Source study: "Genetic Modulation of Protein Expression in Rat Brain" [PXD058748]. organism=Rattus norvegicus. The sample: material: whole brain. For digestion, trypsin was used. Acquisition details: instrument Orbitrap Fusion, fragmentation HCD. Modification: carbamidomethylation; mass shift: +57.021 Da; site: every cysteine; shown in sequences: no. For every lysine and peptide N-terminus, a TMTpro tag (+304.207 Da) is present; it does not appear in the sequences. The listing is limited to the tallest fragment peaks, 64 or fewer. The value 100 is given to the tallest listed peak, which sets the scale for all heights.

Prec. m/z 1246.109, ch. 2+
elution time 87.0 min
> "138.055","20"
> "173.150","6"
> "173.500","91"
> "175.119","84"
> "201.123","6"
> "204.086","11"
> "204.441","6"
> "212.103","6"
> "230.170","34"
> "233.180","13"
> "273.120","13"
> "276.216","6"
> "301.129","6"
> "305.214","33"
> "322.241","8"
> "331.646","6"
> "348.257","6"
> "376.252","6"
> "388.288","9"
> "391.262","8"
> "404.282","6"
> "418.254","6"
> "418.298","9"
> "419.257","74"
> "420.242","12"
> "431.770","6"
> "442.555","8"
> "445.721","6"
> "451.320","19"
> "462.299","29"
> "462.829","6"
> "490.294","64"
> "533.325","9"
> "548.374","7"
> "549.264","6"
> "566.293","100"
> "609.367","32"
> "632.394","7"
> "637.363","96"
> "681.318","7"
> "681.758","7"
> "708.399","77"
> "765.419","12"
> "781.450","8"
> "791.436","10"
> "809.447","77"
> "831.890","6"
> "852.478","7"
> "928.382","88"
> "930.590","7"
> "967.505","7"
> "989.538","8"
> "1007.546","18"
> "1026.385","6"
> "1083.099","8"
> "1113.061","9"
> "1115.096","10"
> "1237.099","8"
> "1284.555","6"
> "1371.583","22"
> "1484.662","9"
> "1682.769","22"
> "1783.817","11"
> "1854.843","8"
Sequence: NAFATPTISLQDSCDYLDR
How sure: confident, 99%
Mods: only the fixed ones; Monoisotopic mass: 2490.2021 Da; Intensity explained: 69%; Backbone bonds with an ion: 12 of 18; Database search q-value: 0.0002; Residues the ladder does not order: P6-T7, L10-D12, S13-C14, Y16-D18
Marked peaks:
175.12	y1
566.29	y4
681.32	y5
928.38	y7
1284.56	y10
1371.58	y11
1484.66	y12
1682.77	y14
1783.82	y15
1854.84	y16
419.26	b1
490.29	b2
637.36	b3
708.40	b4
809.45	b5
1007.55	b7
273.12	y2-NH3
549.26	y4-NH3
1026.39	y8-NH3
791.44	b5-H2O
989.54	b7-H2O
391.26	a1
462.30	a2
609.37	a3
781.45	a5
1237.10	precursor-H2O^2
201.12	int IS
305.21	intact tag